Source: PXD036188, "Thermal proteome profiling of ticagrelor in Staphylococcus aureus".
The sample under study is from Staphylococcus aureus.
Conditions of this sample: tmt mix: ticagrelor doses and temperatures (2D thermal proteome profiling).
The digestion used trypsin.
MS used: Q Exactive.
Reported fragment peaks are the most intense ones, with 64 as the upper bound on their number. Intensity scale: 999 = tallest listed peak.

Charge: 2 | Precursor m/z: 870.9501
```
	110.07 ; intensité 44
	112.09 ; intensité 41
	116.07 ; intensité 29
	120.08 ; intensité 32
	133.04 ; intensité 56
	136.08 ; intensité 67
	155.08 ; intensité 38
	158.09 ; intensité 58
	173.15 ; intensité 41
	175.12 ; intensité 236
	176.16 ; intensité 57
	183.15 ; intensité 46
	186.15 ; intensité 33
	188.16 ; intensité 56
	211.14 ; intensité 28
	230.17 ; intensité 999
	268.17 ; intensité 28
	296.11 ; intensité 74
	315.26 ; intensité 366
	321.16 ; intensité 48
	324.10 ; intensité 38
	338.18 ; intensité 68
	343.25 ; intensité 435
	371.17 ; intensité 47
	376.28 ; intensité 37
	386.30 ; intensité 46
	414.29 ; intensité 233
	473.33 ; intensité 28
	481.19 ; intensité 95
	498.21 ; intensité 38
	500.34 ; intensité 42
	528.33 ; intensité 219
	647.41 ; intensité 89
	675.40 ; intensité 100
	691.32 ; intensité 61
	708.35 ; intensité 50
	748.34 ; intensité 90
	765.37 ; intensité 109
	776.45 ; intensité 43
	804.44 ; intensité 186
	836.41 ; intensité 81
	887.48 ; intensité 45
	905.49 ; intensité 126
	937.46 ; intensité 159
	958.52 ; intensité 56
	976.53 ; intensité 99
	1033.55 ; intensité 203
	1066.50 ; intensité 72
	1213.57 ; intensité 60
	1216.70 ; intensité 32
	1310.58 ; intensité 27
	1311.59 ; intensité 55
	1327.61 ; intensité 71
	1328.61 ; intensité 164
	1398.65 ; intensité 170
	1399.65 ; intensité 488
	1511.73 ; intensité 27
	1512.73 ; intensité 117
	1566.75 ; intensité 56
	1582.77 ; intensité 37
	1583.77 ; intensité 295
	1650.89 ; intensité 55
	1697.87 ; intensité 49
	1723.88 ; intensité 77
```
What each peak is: 175.12 (y1) | 338.18 (y2) | 498.21 (y3) | 708.35 (y5) | 765.37 (y6) | 836.41 (y7) | 937.46 (y8) | 1066.50 (y9) | 1213.57 (y10) | 1327.61 (y11) | 1398.65 (y12) | 343.25 (b1) | 414.29 (b2) | 528.33 (b3) | 675.40 (b4) | 804.44 (b5) | 905.49 (b6) | 976.53 (b7) | 1033.55 (b8) | 158.09 (y1-NH3) | 321.16 (y2-NH3) | 481.19 (y3-NH3) | 691.32 (y5-NH3) | 748.34 (y6-NH3) | 1310.58 (y11-NH3) | 887.48 (b6-H2O) | 958.52 (b7-H2O) | 315.26 (a1) | 386.30 (a2) | 500.34 (a3) | 647.41 (a4) | 776.45 (a5) | 155.08 (int GP) | 183.15 (int PL-CO) | 211.14 (int PL) | 268.17 (int GPL) | 296.11 (int C[+57.0215]Y-CO) | 324.10 (int C[+57.0215]Y) | 371.17 (int PLC[+57.0215]) | 112.09 (R-NH3 immonium) | 120.08 (F immonium) | 133.04 (C(cam) immonium) | 136.08 (Y immonium) | 230.17 (tag ion)
Peptide matches:
  [+229.1629]-IANFETAGPLC[+57.0215]YR [very high, 99%]
Modifications: a TMT 6/10/11-plex tag on the N-terminus and carbamidomethylation on C11
Elemental formula: C75[13C]4H122N19[15N]O22S
Monoisotopic mass: 1739.8868 Da
Explained intensity: 75%
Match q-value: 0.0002
From protein: Probable manganese-dependent inorganic pyrophosphatase (ppaC, P65752)
Residues: 100-112
Organism: Staphylococcus aureus
Residues whose order the peaks leave open: P9-L10